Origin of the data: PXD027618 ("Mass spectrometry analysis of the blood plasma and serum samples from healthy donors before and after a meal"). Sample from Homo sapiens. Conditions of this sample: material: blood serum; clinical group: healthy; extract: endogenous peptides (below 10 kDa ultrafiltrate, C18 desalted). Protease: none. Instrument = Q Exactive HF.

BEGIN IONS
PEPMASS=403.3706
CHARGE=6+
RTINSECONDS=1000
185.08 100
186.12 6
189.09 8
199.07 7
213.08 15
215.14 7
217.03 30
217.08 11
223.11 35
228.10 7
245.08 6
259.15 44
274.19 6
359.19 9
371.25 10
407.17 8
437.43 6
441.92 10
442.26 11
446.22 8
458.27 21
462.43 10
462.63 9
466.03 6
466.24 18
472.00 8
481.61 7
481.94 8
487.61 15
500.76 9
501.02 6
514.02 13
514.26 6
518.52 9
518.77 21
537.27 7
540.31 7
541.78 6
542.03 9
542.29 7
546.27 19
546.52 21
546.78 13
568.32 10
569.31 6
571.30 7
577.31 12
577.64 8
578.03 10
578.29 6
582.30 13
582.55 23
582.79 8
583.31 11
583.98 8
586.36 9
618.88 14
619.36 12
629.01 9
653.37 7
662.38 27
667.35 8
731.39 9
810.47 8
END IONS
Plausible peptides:
1) AGSEADHEGTHSTKRGHAKSRPV | secure, 99%
Error: +0.0 ppm | Matched intensity: 22% | Bond coverage: 12 of 22 | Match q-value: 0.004 | Protein: Fibrinogen alpha chain (FGA, P02671) | Location: 607-629 | Taxon: Homo sapiens | Order not shown by the fragments: A1-A5, G9-T10, K14-A18, P22-V23
Marked peaks: {"662.38": "y12++", "458.27": "y4", "487.61": "y13+++", "618.88": "y11++", "583.31": "y16+++", "442.26": "y12+++ isotope", "371.25": "y3", "441.92": "y12+++", "568.32": "y10++", "586.36": "y5", "629.01": "y17+++", "667.35": "y18+++", "540.31": "y15+++", "653.37": "y12-H2O++", "215.14": "y2", "186.12": "y3++"}